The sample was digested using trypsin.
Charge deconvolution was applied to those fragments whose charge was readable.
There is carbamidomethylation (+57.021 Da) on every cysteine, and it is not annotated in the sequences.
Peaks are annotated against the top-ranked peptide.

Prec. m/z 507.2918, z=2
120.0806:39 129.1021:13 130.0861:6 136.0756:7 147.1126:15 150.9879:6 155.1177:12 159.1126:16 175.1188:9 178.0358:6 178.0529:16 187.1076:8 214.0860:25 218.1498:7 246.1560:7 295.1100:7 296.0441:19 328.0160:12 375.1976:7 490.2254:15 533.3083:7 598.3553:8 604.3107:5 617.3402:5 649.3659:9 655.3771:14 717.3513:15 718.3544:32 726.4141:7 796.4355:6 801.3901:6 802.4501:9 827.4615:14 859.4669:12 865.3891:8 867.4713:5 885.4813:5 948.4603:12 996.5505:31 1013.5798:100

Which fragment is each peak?
147.11 y1, 218.15 y2, 533.31 y5, 802.45 y8, 859.47 y9, 155.12 b1, 649.37 b7, 796.44 b8, 867.47 b9, 129.10 y1-H2O, 130.09 y1-NH3, 1013.58 precursor, 120.08 immonium F

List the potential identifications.
[Delta:H(2)C(2)]-KGPATPAFAK (confidence 0.85)

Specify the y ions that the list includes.
y1, y2, y5, y8 and y9.